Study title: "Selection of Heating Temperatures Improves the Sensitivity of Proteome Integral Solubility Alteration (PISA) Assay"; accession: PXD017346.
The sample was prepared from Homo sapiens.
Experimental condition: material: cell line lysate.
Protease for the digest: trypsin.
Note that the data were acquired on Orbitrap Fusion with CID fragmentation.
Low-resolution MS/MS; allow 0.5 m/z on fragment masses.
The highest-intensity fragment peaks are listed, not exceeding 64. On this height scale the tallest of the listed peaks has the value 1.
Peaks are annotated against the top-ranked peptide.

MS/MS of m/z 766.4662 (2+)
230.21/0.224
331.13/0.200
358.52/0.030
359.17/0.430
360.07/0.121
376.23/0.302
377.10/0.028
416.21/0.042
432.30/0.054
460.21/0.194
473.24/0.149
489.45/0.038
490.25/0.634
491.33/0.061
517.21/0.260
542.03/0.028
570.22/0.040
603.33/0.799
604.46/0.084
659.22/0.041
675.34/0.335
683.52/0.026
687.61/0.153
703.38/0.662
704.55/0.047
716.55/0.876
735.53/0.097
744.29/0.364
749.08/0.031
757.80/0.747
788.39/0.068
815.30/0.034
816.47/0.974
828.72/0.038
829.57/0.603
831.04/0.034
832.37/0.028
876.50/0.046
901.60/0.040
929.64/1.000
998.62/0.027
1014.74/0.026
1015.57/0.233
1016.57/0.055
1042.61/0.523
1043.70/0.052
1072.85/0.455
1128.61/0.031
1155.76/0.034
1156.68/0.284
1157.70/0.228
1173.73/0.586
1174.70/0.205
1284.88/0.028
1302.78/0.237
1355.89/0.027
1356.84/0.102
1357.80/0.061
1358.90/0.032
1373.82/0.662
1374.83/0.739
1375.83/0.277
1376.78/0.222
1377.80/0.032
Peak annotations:
- y1, 376.23
- y2, 490.25
- y3, 603.33
- y4, 716.55
- y5, 829.57
- y6, 1015.57
- y7, 1072.85
- y8, 1173.73
- b1, 359.17
- b2, 460.21
- b3, 517.21
- b4, 703.38
- b5, 816.47
- b6, 929.64
- b7, 1042.61
- b8, 1156.68
- y2-NH3, 473.24
- y6-NH3, 998.62
- y8-H2O, 1155.76
- a1, 331.13
- a2, 432.30
- a5, 788.39
- a6, 901.60
- a8, 1128.61
- prec-H2O++, 757.80
- b1 isotope, 360.07
- y1 isotope, 377.10
- y2 isotope, 491.33
- y3 isotope, 604.46
- b4 isotope, 704.55
- y6 isotope, 1016.57
- b7 isotope, 1043.70
- b8 isotope, 1157.70
- y8 isotope, 1174.70
First choice: (tmt)-ETGWLLLNK(tmt) (0.99)
Error: +0.2 ppm
Protein: Cadherin-3 (CDH3, P22223)
Location: 163-171
Protein's organism: Homo sapiens
Observed mass: 1530.918 Da
Order not shown by the fragments: none